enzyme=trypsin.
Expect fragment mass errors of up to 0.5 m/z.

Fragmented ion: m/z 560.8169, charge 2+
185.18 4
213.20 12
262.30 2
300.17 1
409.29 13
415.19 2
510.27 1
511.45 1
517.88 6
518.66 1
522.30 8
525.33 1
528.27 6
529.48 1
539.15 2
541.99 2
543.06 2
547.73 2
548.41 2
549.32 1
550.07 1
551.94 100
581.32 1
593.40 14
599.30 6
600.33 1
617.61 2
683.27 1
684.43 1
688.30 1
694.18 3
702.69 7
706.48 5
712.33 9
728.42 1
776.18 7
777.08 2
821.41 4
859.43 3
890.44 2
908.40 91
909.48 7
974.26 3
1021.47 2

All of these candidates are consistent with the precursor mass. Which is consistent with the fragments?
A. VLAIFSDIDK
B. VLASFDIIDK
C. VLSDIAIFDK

(C)

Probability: 0.99
Identified fragments: 551.94 (precursor-H2O 2+); 908.40 (y8); 593.40 (y5); 409.29 (y3); 213.20 (b2); 712.33 (b7); 522.30 (y4); 909.48 (y8 13C); 599.30 (b6); 528.27 (b5); 706.48 (y6); 821.41 (y7); 185.18 (a2); 859.43 (b8); 974.26 (b9); 415.19 (b4); 600.33 (b6 13C)